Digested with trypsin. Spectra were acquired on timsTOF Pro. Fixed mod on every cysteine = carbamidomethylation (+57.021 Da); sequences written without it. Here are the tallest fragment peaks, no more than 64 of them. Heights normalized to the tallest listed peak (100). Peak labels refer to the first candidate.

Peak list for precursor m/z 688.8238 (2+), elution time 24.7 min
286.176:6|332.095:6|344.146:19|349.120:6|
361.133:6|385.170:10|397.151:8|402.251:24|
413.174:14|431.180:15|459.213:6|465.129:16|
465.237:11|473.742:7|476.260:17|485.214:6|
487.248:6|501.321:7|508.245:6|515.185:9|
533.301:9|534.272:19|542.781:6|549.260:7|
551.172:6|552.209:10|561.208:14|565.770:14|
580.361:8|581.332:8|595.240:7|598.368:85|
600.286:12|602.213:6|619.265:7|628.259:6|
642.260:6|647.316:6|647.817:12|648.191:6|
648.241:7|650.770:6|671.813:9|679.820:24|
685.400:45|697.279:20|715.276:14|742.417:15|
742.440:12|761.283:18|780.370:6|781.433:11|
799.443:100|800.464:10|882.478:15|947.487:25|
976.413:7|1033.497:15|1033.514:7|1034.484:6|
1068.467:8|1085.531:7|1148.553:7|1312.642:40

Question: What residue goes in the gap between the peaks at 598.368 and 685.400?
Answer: The spacing of 87.032 matches serine (S), whose residue mass is 87.032.

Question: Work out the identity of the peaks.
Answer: y3 402.25 | y4 501.32 | y5 598.37 | y6 685.40 | y7 742.42 | y8 799.44 | y9^2+ 473.74 | y10 1033.51 | y11 1148.55 | b3 344.15 | b4 431.18 | y5-NH3 581.33 | y8-H2O 781.43 | y9-CH4SO 882.48 | y9-NH3^2+ 465.24 | y10-H2O^2+ 508.25 | y11-H2O^2+ 565.77 | b4-H2O 413.17 | b7-CH4SO 628.26 | b8-H2O 761.28 | precursor-H2O^2+ 679.82 | int(SM(ox)GG) 349.12 | int(DDSM(ox)) 465.13

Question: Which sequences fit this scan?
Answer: LDDSM(ox)GGSPVQVR
Estimated probability: 99%
Next best: nothing close

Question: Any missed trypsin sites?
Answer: Count: 0.

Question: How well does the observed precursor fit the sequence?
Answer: m/z calculated: 688.8274. Resulting error: -5.2 ppm.

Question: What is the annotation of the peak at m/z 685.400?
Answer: Peak at m/z 685.400, assigned y6: the last 6 residues (SPVQVR), charge 1+.